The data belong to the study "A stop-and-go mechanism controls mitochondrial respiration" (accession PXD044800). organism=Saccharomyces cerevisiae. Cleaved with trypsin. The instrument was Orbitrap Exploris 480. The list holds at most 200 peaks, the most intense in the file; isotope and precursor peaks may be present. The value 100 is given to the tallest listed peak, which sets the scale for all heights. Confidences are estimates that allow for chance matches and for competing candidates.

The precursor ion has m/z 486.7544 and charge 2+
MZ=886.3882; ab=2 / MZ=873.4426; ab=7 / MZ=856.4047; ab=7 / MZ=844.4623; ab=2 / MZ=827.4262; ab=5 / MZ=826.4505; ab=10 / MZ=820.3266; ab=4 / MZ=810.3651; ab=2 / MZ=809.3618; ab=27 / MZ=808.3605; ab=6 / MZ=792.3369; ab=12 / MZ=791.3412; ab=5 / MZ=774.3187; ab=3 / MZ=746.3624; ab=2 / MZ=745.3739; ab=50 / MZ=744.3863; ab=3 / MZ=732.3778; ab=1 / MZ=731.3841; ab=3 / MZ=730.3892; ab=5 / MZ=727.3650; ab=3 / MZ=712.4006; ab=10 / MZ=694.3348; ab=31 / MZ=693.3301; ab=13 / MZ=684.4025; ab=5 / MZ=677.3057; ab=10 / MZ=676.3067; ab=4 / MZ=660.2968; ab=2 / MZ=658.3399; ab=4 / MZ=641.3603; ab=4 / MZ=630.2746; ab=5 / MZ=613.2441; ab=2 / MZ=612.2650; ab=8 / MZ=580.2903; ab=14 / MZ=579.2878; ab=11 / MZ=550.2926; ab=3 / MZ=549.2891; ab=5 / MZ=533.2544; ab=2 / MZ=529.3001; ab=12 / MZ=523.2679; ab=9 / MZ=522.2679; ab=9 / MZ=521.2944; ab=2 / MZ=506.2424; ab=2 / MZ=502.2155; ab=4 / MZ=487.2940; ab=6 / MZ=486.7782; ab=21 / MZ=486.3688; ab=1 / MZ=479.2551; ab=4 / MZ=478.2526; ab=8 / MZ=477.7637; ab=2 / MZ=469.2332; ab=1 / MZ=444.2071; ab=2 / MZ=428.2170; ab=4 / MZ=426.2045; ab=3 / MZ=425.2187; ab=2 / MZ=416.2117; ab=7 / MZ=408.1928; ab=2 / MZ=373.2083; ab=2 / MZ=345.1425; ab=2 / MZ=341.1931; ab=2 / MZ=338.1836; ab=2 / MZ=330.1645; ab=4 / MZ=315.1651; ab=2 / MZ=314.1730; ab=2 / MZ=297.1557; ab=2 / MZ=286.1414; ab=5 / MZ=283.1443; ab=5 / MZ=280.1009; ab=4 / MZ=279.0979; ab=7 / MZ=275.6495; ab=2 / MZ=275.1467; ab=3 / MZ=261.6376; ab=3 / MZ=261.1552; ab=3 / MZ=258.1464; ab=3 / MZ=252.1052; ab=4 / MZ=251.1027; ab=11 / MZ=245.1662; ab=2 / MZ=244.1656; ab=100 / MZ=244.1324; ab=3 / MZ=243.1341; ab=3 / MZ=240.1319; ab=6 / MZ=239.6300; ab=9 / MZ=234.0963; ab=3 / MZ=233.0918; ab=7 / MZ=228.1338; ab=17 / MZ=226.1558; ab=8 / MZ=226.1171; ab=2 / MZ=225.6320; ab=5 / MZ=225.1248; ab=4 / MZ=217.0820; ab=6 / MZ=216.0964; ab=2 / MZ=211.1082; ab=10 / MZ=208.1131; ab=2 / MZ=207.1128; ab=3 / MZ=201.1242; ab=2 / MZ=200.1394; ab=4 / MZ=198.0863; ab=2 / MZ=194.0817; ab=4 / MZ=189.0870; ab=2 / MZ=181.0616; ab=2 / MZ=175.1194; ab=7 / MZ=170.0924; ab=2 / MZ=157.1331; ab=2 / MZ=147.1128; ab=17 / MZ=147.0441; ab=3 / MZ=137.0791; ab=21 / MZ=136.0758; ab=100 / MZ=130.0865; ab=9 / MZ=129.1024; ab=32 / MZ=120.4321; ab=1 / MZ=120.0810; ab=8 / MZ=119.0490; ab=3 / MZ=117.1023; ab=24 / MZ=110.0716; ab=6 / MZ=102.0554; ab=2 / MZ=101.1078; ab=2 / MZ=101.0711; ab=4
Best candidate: VQSELGN[Deamidated]PK
ID confidence: 98%
Mods: deamidation on N7; Calculated monoisotopic mass: 971.4924 Da; Precursor error: +1.9 ppm; Matched intensity: 39%; Taxon: Saccharomyces cerevisiae; Neutral mass: 971.494 Da
Fragment matches:
y2	244.1656
y7	745.3739
y1-H2O	129.1024
b8-NH3	809.3618
b2	228.1338
y1	147.1128
y5	529.3001
b2-NH3	211.1082
y1-NH3	130.0865
y2-H2O	226.1558
y4	416.2117
y8	873.4426
y8-NH3	856.4047
int LGN[Deamidated]	286.1414
y6	658.3399
Imm-Q	101.0711
y8-H2O 2+	428.2170
int SEL	330.1645
a2	200.1394
b4-H2O	426.2045
y7-H2O	727.3650
b3-H2O	297.1557
b3	315.1651
int QSE	345.1425
b4	444.2071
Imm-K	101.1078
Imm-E	102.0554
b8-NH3 isotope	810.3651
y2 isotope	245.1662